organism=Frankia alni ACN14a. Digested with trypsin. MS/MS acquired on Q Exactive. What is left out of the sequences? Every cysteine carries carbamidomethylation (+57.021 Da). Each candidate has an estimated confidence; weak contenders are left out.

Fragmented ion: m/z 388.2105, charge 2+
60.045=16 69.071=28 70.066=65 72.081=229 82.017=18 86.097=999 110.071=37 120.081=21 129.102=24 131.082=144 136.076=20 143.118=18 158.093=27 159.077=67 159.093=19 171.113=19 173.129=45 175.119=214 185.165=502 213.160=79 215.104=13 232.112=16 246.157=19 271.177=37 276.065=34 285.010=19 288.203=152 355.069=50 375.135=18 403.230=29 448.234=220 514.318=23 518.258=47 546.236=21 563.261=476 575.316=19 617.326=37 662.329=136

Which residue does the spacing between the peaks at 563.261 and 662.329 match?
The interval measures 99.068 and matches valine (V), residue mass 99.068.

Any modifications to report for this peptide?
No.

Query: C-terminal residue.
Arginine, i.e. R.

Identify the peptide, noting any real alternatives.
#1 LVDAAMR [probable, 95%]

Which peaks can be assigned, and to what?
72.081 immonium V | 86.097 immonium L/I | 158.093 y_1-NH3 | 175.119 y_1 | 185.165 a_2 | 213.160 b_2 | 215.104 internal-VD | 448.234 y_4 | 546.236 y_5-NH3 | 563.261 y_5 | 662.329 y_6